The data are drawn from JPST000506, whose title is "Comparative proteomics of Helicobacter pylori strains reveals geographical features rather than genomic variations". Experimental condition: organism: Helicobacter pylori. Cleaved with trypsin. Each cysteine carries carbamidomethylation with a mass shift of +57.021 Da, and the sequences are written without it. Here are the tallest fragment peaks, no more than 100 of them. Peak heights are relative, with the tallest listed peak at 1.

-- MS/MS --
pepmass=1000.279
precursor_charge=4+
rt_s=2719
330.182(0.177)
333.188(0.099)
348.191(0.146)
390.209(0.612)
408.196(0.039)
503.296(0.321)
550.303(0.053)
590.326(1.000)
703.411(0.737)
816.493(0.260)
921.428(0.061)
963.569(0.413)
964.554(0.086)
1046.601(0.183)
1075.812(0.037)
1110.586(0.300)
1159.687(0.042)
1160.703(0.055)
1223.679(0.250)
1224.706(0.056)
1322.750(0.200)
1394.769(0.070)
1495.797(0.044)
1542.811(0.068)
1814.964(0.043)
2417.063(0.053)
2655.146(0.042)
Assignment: VFTIANFFSSNHDFITGFFVVLTAVLM[Oxidation]FLISLGASR
Confidence in the match: 0.90
Bonds covered: 11 of 35
Protein's organism: Helicobacter pylori
Residues whose order the peaks leave open: V1-T3, I4-A24, A34-R36
Interpreted peaks: 330.18 (b(3)-H2O), 333.19 (y(3)), 348.19 (b(3)), 390.21 (y(4)), 408.20 (int LM[Oxidation]F), 503.30 (y(5)), 590.33 (y(6)), 703.41 (y(7)), 816.49 (y(8)), 963.57 (y(9)), 1046.60 (y(10)-CH4SO), 1110.59 (y(10)), 1159.69 (y(11)-CH4SO), 1223.68 (y(11)), 1322.75 (y(12))